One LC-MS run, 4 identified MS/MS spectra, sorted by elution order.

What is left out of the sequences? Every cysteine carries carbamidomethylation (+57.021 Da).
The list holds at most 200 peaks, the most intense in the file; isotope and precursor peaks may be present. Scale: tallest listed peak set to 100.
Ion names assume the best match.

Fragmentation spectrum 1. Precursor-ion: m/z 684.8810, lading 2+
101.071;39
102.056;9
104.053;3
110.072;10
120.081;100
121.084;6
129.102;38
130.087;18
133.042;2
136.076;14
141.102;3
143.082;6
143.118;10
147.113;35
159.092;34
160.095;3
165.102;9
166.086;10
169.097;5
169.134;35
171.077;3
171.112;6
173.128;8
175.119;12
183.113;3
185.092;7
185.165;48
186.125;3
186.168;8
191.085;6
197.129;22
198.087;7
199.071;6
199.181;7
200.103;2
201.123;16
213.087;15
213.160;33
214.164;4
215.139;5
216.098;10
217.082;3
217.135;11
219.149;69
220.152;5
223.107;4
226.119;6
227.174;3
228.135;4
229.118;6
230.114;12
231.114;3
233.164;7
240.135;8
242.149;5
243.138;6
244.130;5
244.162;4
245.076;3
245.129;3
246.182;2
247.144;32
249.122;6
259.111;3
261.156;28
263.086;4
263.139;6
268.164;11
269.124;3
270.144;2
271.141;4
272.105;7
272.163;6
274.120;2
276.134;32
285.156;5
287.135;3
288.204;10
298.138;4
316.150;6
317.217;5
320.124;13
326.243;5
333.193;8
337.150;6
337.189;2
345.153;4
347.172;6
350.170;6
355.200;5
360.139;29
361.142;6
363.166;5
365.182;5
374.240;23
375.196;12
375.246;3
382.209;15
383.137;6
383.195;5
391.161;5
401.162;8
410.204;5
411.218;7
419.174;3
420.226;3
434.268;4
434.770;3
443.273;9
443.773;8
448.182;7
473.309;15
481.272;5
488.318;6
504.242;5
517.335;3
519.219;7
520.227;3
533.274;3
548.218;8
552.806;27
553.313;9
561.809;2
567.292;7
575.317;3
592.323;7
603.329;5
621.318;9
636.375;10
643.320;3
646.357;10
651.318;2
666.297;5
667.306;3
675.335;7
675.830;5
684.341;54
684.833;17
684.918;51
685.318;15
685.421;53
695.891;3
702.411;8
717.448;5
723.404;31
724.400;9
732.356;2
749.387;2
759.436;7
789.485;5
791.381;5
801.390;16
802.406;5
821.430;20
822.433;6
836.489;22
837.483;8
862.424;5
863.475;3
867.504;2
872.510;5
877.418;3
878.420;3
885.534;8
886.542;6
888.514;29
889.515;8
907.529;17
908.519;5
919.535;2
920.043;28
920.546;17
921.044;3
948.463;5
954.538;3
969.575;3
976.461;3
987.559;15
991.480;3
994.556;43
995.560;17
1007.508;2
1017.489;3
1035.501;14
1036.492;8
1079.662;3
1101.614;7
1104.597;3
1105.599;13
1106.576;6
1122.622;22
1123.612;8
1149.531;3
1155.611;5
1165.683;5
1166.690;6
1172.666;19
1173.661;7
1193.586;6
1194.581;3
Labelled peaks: 101.071 Imm-Q, 120.081 Imm-F, 121.084 Imm-F 13C, 129.102 y1-H2O, 130.087 y1-NH3, 136.076 Imm-Y, 147.113 y1, 219.149 a2, 220.152 a2 13C, 244.130 y2-NH3, 247.144 b2, 261.156 y2, 269.124 QSA-H2O internal, 272.163 SAL internal, 287.135 QSA internal, 345.153 FQS-H2O internal, 350.170 SYV internal, 363.166 FQS internal, 374.240 y3, 375.246 y3 13C, 473.309 y4, 533.274 b5, 552.806 y10-H2O++, 553.313 y10-H2O++ 13C, 561.809 y10++, 636.375 y5, 646.357 b6, 723.404 y6, 836.489 y7, 907.529 y8, 994.556 y9, 995.560 y9 13C, 1104.597 y10-H2O, 1105.599 y10-NH3, 1122.622 y10
Best match: VFQSALSYVLNK
Estimated probability: 99%
Competing matches: n/a
Formula: C64H101N15O18
Calculated monoisotopic mass: 1367.7449 Da
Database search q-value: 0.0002
Protein match: Vacuolar protein sorting-associated protein (PSYICH_LOCUS2073, A0A9P0CGT8)
Likely also present: LVILRPLGSESPATVSIAVK (3+), giving 213.160 b2, 246.182 y2, 317.217 y3, 326.243 b3, 517.335 y5, 717.448 y7, 1101.614 y11

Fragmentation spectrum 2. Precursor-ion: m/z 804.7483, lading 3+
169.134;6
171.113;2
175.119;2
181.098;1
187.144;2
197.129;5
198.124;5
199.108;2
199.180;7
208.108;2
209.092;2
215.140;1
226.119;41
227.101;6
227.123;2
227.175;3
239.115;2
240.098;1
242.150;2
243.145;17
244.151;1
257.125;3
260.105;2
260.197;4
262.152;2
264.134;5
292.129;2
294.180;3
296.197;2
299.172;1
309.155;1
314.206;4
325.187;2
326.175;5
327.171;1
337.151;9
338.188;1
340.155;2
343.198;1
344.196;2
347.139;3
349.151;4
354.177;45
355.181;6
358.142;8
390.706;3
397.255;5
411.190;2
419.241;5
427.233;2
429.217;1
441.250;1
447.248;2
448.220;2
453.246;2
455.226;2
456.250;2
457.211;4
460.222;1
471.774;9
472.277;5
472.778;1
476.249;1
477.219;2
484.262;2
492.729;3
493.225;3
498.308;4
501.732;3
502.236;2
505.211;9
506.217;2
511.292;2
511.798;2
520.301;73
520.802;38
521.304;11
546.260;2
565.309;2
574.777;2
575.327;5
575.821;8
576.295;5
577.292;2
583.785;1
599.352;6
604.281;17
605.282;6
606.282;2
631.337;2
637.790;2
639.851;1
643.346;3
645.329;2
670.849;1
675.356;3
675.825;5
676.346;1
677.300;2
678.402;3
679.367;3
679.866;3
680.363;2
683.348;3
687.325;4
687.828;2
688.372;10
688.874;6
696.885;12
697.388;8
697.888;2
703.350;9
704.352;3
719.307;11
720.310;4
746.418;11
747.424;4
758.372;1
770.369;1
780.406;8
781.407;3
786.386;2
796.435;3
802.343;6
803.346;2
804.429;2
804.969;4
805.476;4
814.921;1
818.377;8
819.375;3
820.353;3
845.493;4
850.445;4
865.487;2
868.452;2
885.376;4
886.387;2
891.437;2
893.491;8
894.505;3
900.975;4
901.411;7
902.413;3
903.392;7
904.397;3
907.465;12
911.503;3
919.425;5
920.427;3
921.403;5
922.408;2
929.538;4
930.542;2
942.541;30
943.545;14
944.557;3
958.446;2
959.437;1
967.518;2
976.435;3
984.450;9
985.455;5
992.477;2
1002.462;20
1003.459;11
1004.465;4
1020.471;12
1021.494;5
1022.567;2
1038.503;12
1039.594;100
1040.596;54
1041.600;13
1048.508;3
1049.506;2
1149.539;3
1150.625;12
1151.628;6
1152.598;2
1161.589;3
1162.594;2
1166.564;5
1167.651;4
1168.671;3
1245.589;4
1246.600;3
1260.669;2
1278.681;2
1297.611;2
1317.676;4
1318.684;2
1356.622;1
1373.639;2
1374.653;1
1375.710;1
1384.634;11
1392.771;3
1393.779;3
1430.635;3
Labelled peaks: 169.134 a2, 171.113 TP-CO internal, 181.098 TP-H2O internal, 197.129 b2, 198.124 PQ-CO internal, 199.108 TP internal, 209.092 PE-H2O internal, 226.119 PQ internal, 227.101 PE internal, 227.123 PQ internal 13C, 239.115 TH internal, 257.125 QQ internal, 260.197 y2, 294.180 PPV internal, 326.175 b3, 344.196 PVF internal, 354.177 PQQ internal, 355.181 PQQ internal 13C, 358.142 PEM internal, 397.255 y3, 429.217 a4, 441.250 PPVF internal, 453.246 TTHL internal, 455.226 TPQQ internal, 457.211 b4, 471.774 y8++, 472.277 y8++ 13C, 472.778 y8++ 13C2, 498.308 y4, 505.211 PEMF internal, 506.217 PEMF internal 13C, 511.292 y9-H2O++, 511.798 y9-H2O++ 13C, 520.301 y9++, 520.802 y9++ 13C, 521.304 y9++ 13C2, 575.327 y10-H2O++, 575.821 y10-NH3++, 599.352 y5, 604.281 b5, 605.282 b5 13C, 606.282 b5 13C2, 639.851 y11-NH3++, 643.346 PPVFTT internal, 675.356 a6, 683.348 PVFTTH internal, 688.372 y12-NH3++, 688.874 y12-NH3++ 13C, 696.885 y12++, 697.388 y12++ 13C, 697.888 y12++ 13C2, 703.350 b6, 704.352 b6 13C, 719.307 PEMFVD internal, 720.310 PEMFVD internal 13C, 746.418 y6, 747.424 y6 13C, 818.377 b7, 819.375 b7 13C, 845.493 y7, 901.411 b8-H2O, 902.413 b8-H2O 13C, 919.425 b8, 920.427 b8 13C, 942.541 y8, 943.545 y8 13C, 944.557 y8 13C2, 992.477 a9, 1002.462 b9-H2O, 1003.459 b9-H2O 13C, 1004.465 b9-H2O 13C2, 1020.471 b9, 1022.567 y9-NH3, 1039.594 y9, 1040.596 y9 13C, 1041.600 y9 13C2, 1150.625 y10-NH3, 1151.628 y10-NH3 13C, 1167.651 y10, 1245.589 b11, 1246.600 b11 13C, 1278.681 y11-NH3, 1356.622 b12-NH3, 1373.639 b12, 1374.653 b12 13C, 1392.771 y12, 1393.779 y12 13C
Best match: VPEMFVDTTPQQPPVFTTHLK
Estimated probability: 95%
Competing matches: n/a
Formula: C111H170N26O32S
Calculated monoisotopic mass: 2411.2195 Da
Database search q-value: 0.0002
Protein match: Titin (PSYICH_LOCUS13344, A0A9P0D1M7)

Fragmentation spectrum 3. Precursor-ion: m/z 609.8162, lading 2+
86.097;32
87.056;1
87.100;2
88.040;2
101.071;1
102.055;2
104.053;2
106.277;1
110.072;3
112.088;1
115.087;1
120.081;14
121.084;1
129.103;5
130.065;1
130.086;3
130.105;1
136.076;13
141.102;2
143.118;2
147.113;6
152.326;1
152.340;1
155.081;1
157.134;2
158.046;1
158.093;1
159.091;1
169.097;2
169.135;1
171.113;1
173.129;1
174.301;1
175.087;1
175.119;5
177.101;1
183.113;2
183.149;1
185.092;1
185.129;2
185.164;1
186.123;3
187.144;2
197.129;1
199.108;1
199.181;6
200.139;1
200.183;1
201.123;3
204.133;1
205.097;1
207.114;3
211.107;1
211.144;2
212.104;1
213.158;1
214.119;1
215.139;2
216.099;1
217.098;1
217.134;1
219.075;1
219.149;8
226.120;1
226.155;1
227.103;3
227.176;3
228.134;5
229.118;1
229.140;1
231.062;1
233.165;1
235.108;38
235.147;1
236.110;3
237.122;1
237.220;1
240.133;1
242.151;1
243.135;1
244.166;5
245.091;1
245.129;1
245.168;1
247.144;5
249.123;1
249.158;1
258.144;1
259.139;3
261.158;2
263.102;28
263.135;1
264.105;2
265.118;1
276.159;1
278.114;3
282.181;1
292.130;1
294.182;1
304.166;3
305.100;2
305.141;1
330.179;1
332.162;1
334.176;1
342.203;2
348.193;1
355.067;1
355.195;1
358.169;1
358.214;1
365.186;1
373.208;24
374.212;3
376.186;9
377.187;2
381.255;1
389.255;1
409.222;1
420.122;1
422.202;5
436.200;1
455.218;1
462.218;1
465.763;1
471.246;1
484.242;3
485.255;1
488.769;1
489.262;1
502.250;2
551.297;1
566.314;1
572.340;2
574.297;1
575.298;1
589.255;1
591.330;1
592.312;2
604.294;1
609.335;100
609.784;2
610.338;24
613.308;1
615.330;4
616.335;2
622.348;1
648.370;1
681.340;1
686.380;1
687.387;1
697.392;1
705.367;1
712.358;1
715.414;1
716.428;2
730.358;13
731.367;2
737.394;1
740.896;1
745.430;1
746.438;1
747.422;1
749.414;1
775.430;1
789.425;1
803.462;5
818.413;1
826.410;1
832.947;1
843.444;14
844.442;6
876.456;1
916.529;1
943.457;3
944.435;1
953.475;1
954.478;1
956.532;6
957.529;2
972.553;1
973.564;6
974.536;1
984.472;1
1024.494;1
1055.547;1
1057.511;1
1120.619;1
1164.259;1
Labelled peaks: 86.097 Imm-L/I, 87.100 Imm-L/I 13C, 88.040 a1, 102.055 Imm-E, 120.081 Imm-F, 121.084 Imm-F 13C, 129.103 y1-H2O, 130.086 y1-NH3, 130.105 y1-H2O 13C, 147.113 y1, 199.108 EP-CO internal, 199.181 LL-CO internal, 200.183 LL-CO internal 13C, 201.123 LD-CO internal, 215.139 IE-CO internal, 227.103 EP internal, 227.176 LL internal, 229.118 LD internal, 233.165 FL-CO internal, 235.108 a2, 236.110 a2 13C, 243.135 IE internal, 245.091 b2-H2O, 258.144 y2-H2O, 261.158 FL internal, 263.102 b2, 264.105 b2 13C, 276.159 y2, 342.203 LLD internal, 348.193 a3, 355.195 y3-H2O, 373.208 y3, 374.212 y3 13C, 376.186 b3, 377.187 b3 13C, 471.246 LDIE internal, 484.242 y4-H2O, 502.250 y4, 604.294 b5, 615.330 y5, 616.335 y5 13C, 712.358 y6-H2O, 730.358 y6, 731.367 y6 13C, 826.410 y7-NH3, 843.444 y7, 844.442 y7 13C, 956.532 y8, 957.529 y8 13C
Best match: DFLLDIEPEK
Estimated probability: 99%
Competing matches: n/a
Formula: C56H87N11O19
Calculated monoisotopic mass: 1217.6180 Da
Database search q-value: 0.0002
Protein match: Uncharacterized protein (PSYICH_LOCUS7881, A0A9P0G9J8)

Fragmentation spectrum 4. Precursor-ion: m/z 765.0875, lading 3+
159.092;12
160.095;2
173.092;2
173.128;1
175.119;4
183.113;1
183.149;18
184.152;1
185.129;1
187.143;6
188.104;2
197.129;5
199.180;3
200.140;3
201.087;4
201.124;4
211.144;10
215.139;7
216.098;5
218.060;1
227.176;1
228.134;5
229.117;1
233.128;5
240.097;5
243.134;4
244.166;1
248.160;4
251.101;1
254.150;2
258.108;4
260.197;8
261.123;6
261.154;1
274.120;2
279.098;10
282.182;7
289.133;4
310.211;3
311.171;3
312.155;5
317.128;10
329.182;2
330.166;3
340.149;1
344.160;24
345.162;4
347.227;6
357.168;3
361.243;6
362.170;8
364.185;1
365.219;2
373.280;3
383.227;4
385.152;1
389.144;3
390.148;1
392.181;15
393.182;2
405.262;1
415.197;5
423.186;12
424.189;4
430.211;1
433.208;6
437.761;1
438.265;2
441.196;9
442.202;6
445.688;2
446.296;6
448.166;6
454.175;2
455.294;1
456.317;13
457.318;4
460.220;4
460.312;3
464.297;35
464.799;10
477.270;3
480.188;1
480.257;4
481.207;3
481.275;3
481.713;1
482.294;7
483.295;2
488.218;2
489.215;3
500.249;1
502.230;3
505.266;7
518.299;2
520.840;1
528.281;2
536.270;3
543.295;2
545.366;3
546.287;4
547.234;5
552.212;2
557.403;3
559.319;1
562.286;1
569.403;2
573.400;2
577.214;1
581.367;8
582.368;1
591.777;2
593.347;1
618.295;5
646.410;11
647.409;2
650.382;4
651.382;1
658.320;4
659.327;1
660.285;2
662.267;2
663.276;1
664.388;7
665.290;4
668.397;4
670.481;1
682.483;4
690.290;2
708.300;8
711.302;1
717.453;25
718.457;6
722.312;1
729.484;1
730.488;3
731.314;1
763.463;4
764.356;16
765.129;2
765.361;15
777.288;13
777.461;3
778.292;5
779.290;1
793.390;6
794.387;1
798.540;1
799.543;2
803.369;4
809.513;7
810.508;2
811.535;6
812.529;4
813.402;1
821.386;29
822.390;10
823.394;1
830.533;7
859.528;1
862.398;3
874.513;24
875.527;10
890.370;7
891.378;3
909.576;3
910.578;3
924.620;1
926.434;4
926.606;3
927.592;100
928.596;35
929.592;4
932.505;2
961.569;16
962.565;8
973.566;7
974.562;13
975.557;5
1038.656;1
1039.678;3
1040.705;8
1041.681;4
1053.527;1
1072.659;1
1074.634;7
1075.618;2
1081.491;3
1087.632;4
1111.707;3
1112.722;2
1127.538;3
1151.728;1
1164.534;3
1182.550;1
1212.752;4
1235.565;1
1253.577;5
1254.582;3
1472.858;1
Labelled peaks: 215.139 y4-NH3++, 251.101 a2, 254.150 GVP internal, 260.197 y2, 279.098 b2, 282.182 ALP internal, 317.128 CGV internal, 344.160 PYT-H2O internal, 345.162 PYT-H2O internal 13C, 347.227 y3, 362.170 PYT internal, 364.185 a3, 383.227 TALP internal, 392.181 b3, 393.182 b3 13C, 430.211 ICGV internal, 433.208 PYTA internal, 446.296 y4, 455.294 y9-H2O++, 464.297 y9++, 464.799 y9++ 13C, 477.270 a4, 482.294 PIATV internal, 483.295 PIATV internal 13C, 502.230 DLIC internal, 505.266 b4, 520.840 y10++, 545.366 y5, 546.287 PYTAL internal, 581.367 PIATVV internal, 582.368 PIATVV internal 13C, 646.410 y6, 647.409 y6 13C, 665.290 b5, 717.453 y7, 718.457 y7 13C, 722.312 b6, 777.461 y15-H2O++, 793.390 a7, 794.387 a7 13C, 803.369 b7-H2O, 812.529 y8-H2O, 821.386 b7, 822.390 b7 13C, 823.394 b7 13C2, 830.533 y8, 909.576 y9-H2O, 910.578 y9-H2O 13C, 927.592 y9, 928.596 y9 13C, 929.592 y9 13C2, 1081.491 b9, 1111.707 y11, 1164.534 b10-H2O, 1182.550 b10, 1212.752 y12, 1235.565 b11-H2O, 1253.577 b11, 1254.582 b11 13C, 1472.858 y14
Best match: YDLICGVPYTALPIATVVSIK
Estimated probability: 99%
Competing matches: n/a
Formula: C107H173N23O30S
Calculated monoisotopic mass: 2292.2439 Da
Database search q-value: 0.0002
Protein match: Uridine 5'-monophosphate synthase (PSYICH_LOCUS11791, A0A9P0GGE8)
Likely also present: VSDWLQQIAILIK (2+), giving 373.280 y3, 557.403 y5, 670.481 y6, 798.540 y7, 926.606 y8

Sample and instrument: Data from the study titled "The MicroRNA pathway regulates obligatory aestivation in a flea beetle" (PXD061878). The sample was prepared from Psylliodes chrysocephalus. The sample: material: whole body, adult females (pool of 4). enzyme=trypsin. Mass spectrometer: Q Exactive. Fragmentation method: HCD.